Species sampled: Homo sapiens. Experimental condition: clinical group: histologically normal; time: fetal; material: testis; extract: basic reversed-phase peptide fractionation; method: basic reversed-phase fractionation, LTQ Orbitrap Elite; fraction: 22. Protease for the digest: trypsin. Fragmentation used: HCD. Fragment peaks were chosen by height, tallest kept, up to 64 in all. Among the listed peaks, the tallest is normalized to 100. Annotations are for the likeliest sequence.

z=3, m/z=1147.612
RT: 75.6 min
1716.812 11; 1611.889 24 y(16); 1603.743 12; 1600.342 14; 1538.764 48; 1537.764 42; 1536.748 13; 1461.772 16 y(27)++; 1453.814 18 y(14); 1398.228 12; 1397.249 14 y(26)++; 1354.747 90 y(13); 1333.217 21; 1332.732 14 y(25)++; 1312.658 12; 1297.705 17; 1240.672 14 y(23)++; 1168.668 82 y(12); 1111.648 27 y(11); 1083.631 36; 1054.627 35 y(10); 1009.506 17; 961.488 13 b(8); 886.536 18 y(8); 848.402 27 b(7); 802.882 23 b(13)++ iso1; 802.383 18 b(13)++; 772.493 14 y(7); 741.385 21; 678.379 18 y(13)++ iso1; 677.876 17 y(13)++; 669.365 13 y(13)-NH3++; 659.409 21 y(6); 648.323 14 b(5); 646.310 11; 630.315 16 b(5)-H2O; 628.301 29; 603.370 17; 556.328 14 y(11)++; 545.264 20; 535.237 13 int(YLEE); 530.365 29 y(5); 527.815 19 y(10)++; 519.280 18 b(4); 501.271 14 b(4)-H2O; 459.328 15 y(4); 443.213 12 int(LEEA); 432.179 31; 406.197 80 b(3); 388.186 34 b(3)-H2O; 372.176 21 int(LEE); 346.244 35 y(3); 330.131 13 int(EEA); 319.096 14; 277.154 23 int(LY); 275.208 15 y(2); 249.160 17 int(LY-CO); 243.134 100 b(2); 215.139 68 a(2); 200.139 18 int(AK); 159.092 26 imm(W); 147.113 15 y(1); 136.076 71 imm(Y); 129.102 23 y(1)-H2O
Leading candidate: ELYLEEALQNERDLLGTVWGGPANLEAIAKK (99%)
Modifications: none
Molecular formula: C154H246N40O49
Calculated monoisotopic mass: 3439.7987 Da
Order not fixed by the main ion series: E1-L2, Q9-D13, G16-T17, P22-A23